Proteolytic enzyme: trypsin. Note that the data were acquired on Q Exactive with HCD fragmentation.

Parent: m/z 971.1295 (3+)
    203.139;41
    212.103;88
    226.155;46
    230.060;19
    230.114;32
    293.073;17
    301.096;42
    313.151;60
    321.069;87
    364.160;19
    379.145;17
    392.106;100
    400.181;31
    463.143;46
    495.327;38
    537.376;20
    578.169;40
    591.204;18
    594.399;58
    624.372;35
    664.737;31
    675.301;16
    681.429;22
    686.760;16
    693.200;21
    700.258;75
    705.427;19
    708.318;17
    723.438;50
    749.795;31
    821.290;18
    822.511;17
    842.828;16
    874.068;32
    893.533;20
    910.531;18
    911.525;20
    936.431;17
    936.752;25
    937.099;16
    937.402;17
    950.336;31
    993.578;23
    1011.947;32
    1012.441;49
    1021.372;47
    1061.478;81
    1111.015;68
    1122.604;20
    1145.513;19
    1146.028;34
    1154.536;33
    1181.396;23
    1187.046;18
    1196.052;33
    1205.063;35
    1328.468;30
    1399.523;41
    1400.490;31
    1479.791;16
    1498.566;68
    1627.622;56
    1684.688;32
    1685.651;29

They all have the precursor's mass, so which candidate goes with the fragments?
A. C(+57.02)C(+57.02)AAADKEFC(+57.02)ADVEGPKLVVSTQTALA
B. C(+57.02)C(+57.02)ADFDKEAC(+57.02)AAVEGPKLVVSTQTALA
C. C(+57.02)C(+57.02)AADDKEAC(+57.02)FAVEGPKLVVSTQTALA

C(+57.02)C(+57.02)AADDKEAC(+57.02)FAVEGPKLVVSTQTALA (C). The b and y ion matches total 15 for A, 16 for B and 24 for C.

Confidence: 99%
Interpreted peaks:
y2: 203.139
int(TQ-H2O): 212.103
int(PK): 226.155
int(TQ): 230.114
a2: 293.073
b2: 321.069
int(AC(+57.02)F): 379.145
b3: 392.106
b4: 463.143
int(PKLVV): 537.376
b5: 578.169
b10 2+: 591.204
b11 2+: 664.737
b6: 693.200
b12 2+: 700.258
b13 2+: 749.795
b7: 821.290
b15 2+: 842.828
b8: 950.336
b18 2+: 1011.947
b18 2+ M+1: 1012.441
b9: 1021.372
b19 2+: 1061.478
b20 2+: 1111.015
b21-H2O 2+: 1145.513
b21-NH3 2+: 1146.028
b21 2+: 1154.536
b10: 1181.396
b22-H2O 2+: 1196.052
b22 2+: 1205.063
b11: 1328.468
b12: 1399.523
b13: 1498.566
b14: 1627.622